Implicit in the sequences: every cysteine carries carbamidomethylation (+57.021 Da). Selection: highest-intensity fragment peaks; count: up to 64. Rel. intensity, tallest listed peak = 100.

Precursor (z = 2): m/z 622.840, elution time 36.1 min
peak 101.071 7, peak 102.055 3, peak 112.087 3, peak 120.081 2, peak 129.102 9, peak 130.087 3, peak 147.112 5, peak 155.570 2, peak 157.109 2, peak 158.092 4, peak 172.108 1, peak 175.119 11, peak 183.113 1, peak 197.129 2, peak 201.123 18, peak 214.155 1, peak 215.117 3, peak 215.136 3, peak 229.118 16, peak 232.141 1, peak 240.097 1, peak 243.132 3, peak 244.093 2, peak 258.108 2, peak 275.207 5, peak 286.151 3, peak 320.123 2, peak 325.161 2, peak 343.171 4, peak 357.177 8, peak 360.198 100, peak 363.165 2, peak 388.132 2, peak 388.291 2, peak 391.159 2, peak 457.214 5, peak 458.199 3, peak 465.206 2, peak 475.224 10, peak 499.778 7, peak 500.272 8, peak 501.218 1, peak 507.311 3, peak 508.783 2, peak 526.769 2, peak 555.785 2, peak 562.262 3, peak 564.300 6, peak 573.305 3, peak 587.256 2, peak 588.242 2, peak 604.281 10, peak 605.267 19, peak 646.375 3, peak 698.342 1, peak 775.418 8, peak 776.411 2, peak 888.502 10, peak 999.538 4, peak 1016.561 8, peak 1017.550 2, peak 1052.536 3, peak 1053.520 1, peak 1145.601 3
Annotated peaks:
- 201.123: a2
- 229.118: b2
- 888.502: y7
- 129.102: y1-H2O
- 775.418: y6
- 500.272: y8-NH3++
- 1016.561: y8
- 357.177: b3
- 499.778: y8-H2O++
- 101.071: Imm-Q
- 564.300: y9-H2O++
- 147.112: y1
- 275.207: y2
- 999.538: y8-NH3
- 573.305: y9++
- 102.055: Imm-E
- 130.087: y1-NH3
- 646.375: y5
- 1145.601: y9
- 508.783: y8++
- 388.291: y3
- 388.132: int EEE
- 501.218: int IEEE
Possible peptides: {"VEQIEEEIKK": "99%"}
PTMs: none
Chemical formula: C54H93N13O20
Explained intensity: 38%
Precursor neutral mass: 1243.665 Da
Order taken from the database: none

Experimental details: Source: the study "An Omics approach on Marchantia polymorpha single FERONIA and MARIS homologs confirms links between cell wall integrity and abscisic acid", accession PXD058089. The sample comes from Marchantia polymorpha. Conditions of this sample: run type: fraction series; material: thallus with rhizoids; pooled conditions: Tak-1, Tak-2, Mpfer-1, Mpmri-1; extract: strong cation exchange fractionation; fraction: SCX fraction 6. Digestion of the proteins employed trypsin. MS2 spectra: HCD, acquired on Q Exactive Plus.